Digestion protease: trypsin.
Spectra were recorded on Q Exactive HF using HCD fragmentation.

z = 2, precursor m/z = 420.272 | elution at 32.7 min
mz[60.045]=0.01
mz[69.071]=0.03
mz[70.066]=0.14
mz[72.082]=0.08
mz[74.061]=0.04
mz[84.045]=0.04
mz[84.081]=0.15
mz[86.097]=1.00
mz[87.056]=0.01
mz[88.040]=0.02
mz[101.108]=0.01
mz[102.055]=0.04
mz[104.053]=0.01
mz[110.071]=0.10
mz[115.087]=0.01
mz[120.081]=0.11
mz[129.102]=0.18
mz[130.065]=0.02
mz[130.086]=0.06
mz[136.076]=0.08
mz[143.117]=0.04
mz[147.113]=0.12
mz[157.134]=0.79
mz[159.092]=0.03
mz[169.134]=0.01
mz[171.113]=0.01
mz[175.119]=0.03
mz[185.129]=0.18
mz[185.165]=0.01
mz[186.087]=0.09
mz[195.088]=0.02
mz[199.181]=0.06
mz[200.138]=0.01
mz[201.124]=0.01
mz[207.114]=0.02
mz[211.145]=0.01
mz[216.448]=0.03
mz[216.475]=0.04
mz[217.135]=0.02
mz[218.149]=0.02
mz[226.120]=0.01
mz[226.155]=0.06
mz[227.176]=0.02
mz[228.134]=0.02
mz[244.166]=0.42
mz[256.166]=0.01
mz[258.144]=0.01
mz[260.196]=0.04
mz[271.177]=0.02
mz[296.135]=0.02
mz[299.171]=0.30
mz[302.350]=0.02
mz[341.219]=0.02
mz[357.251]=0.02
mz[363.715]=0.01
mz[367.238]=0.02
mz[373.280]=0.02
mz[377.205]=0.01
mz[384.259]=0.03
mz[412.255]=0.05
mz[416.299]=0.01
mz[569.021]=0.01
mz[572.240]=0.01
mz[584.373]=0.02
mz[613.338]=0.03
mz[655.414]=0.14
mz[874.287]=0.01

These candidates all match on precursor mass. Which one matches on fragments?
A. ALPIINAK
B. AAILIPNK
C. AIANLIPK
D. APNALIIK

(C)

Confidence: 0.99
Fragment ions:
mz,ion
147.113,y1
244.166,y2
357.251,y3
584.373,y5
655.414,y6
185.129,b2
256.166,b3
129.102,y1-H2O
130.086,y1-NH3
226.155,y2-H2O
157.134,a2
186.087,int AN
199.181,int LI-CO
200.138,int NL-CO
211.145,int IP
227.176,int LI
228.134,int NL
299.171,int IAN
341.219,int NLI
412.255,int IANL
70.066,Imm-P
84.081,Imm-K-NH3
86.097,Imm-L/I
87.056,Imm-N
101.108,Imm-K